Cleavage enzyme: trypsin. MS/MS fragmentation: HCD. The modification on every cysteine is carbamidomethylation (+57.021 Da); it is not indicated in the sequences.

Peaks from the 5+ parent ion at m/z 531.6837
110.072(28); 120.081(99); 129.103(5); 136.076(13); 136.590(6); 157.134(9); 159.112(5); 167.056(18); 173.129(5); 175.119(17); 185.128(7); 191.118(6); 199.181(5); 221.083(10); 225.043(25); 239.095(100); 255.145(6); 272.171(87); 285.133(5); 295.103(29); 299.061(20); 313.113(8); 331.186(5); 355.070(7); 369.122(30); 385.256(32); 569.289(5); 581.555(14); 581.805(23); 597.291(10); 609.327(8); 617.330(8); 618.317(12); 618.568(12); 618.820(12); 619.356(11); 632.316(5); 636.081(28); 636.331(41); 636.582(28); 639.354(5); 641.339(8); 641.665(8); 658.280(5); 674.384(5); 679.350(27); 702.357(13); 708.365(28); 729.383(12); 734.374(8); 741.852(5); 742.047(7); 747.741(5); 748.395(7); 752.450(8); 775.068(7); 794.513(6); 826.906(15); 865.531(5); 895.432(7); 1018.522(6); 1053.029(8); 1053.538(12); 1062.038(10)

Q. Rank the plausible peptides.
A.
#1 LAFHGILLHGLEDRNYADSFLPR (0.99)

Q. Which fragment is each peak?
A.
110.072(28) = imm H; 120.081(99) = imm F; 129.103(5) = ?; 136.076(13) = imm Y; 136.590(6) = y2²⁺; 157.134(9) = a2; 159.112(5) = ?; 167.056(18) = ?; 173.129(5) = ?; 175.119(17) = y1; 185.128(7) = b2; 191.118(6) = ?; 199.181(5) = ?; 221.083(10) = ?; 225.043(25) = ?; 239.095(100) = ?; 255.145(6) = y2-NH3; 272.171(87) = y2; 285.133(5) = internal FH; 295.103(29) = ?; 299.061(20) = ?; 313.113(8) = ?; 331.186(5) = ?; 355.070(7) = ?; 369.122(30) = ?; 385.256(32) = y3; 569.289(5) = ?; 581.555(14) = ?; 581.805(23) = ?; 597.291(10) = y15³⁺; 609.327(8) = ?; 617.330(8) = b16³⁺; 618.317(12) = ?; 618.568(12) = ?; 618.820(12) = ?; 619.356(11) = y5; 632.316(5) = ?; 636.081(28) = ?; 636.331(41) = ?; 636.582(28) = ?; 639.354(5) = ?; 641.339(8) = ?; 641.665(8) = ?; 658.280(5) = ?; 674.384(5) = ?; 679.350(27) = b18³⁺; 702.357(13) = ?; 708.365(28) = b19³⁺; 729.383(12) = y19³⁺; 734.374(8) = ?; 741.852(5) = y12²⁺; 742.047(7) = ?; 747.741(5) = ?; 748.395(7) = ?; 752.450(8) = b7; 775.068(7) = y20³⁺; 794.513(6) = ?; 826.906(15) = y14²⁺; 865.531(5) = b8; 895.432(7) = y15²⁺; 1018.522(6) = b18²⁺; 1053.029(8) = b19-H2O²⁺; 1053.538(12) = b19-H2O²⁺ isotope; 1062.038(10) = b19²⁺

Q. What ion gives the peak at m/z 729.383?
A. m/z: 729.383 | Ion: y19³⁺ | Description: the last 19 residues (GILLHGLEDRNYADSFLPR), charge 3+